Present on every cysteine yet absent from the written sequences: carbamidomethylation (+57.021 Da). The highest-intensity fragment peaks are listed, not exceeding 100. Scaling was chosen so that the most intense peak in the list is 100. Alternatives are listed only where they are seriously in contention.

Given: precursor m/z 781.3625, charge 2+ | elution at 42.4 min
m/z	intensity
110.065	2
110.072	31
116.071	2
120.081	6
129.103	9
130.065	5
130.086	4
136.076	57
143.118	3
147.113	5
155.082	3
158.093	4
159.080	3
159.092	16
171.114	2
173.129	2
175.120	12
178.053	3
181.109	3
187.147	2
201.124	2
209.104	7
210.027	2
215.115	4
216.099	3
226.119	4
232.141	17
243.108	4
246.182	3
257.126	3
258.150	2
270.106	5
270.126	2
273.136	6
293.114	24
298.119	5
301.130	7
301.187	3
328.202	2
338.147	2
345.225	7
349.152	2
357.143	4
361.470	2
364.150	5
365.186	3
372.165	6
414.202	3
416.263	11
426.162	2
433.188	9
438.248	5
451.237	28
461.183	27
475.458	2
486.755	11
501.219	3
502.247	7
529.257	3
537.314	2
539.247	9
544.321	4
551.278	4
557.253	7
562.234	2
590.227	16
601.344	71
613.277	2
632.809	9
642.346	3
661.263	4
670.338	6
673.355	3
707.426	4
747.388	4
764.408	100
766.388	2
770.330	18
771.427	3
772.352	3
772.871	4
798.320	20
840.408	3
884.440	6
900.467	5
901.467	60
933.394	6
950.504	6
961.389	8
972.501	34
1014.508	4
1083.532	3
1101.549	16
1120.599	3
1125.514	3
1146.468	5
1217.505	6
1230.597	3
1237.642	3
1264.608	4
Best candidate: (pyro)-QWYEAHYGQAIGR
Est. probability: 99%
Not ruled out: n/a
Modifications: cyclisation to pyroglutamate on the N-terminus
Share of listed intensity explained: 80%
Cleavages seen: 11 of 12
From protein: 40S ribosomal protein S8 (FUG_LOCUS541995, A0A2H3FSS2)
Taxon: Gibberella zeae
Neutral mass: 1560.710 Da
Fragment ions:
| m/z | ion |
|---|---|
| 110.07 | H immonium |
| 136.08 | Y immonium |
| 143.12 | int. IG-CO |
| 158.09 | y1-NH3 |
| 159.09 | W immonium |
| 171.11 | int. IG |
| 175.12 | y1 |
| 181.11 | int. AH-CO |
| 209.10 | int. AH |
| 215.12 | y2-NH3 |
| 232.14 | y2 |
| 257.13 | int. GQA |
| 270.13 | a2 |
| 273.14 | int. HY-CO |
| 293.11 | int. YE |
| 298.12 | b2 |
| 301.13 | int. HY |
| 328.20 | y3-NH3 |
| 338.15 | int. EAH |
| 345.23 | y3 |
| 349.15 | int. YGQ |
| 364.15 | int. YEA |
| 372.17 | int. AHY |
| 416.26 | y4 |
| 433.19 | a3 |
| 451.24 | y8^2 |
| 461.18 | b3 |
| 486.76 | y9^2 |
| 544.32 | y5 |
| 551.28 | y10^2 |
| 562.23 | a4 |
| 590.23 | b4 |
| 601.34 | y6 |
| 632.81 | y11^2 |
| 661.26 | b5 |
| 747.39 | y7-NH3 |
| 764.41 | y7 |
| 770.33 | a6 |
| 772.35 | parent-H2O^2 |
| 798.32 | b6 |
| 884.44 | y8-NH3 |
| 901.47 | y8 |
| 933.39 | a7 |
| 961.39 | b7 |
| 972.50 | y9 |
| 1083.53 | y10-H2O |
| 1101.55 | y10 |
| 1146.47 | b9 |
| 1217.51 | b10 |
| 1264.61 | y11 |

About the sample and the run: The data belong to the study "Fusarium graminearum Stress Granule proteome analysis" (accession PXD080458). Material from Fusarium graminearum was analysed. Recorded for this sample: extract: stress granule-enriched fraction. Digestion enzyme: trypsin. The peptides were measured on Q Exactive.